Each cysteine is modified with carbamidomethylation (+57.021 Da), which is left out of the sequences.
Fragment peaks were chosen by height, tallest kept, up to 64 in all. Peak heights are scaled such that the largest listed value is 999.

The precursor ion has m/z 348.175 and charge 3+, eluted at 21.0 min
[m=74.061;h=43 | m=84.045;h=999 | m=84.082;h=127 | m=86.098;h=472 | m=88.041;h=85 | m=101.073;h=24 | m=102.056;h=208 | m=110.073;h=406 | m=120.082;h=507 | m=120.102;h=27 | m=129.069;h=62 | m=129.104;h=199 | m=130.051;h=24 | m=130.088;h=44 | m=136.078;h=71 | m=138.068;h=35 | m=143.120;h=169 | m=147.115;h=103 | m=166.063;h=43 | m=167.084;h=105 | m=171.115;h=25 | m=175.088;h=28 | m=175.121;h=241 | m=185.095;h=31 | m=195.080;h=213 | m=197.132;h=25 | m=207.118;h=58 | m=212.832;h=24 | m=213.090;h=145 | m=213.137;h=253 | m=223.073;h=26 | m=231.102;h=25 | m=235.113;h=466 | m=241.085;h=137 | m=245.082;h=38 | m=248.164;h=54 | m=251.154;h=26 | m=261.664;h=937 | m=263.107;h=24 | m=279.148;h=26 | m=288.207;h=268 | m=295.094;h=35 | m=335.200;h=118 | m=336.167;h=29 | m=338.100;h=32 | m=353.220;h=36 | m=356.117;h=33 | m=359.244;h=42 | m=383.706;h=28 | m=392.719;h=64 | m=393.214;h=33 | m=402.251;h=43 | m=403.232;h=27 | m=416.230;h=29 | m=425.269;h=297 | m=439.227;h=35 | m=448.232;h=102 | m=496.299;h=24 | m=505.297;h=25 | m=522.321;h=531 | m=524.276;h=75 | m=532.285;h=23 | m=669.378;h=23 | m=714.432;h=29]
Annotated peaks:
imm(E-H2O) 84.045
imm(L/I) 86.098
imm(D) 88.041
a1 102.056
imm(H) 110.073
imm(F) 120.082
y1 175.121
y3++ 213.137
a2 231.102
internal DF-CO 235.113
b2-H2O 241.085
internal ED 245.082
internal HI 251.154
y4++ 261.664
internal DF 263.107
y2 288.207
y5++ 335.200
b3-H2O 356.117
y6-H2O++ 383.706
y3 425.269
y7-H2O++ 448.232
y4-NH3 505.297
y4 522.321
Peptide call: EEDFPHIR (prob. 99%)
Mods: none
Theoretical neutral mass: 1041.4880 Da
Intensity explained: 73%
Neutral mass: 1041.503 Da
Specificity: one end was not made by the enzyme

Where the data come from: The specimen is from Homo sapiens. Conditions of this sample: strain: HK-2; material: cells; treatment: sodium oxalate. Proteins were digested with trypsin. Instrument and fragmentation method: Q Exactive, HCD.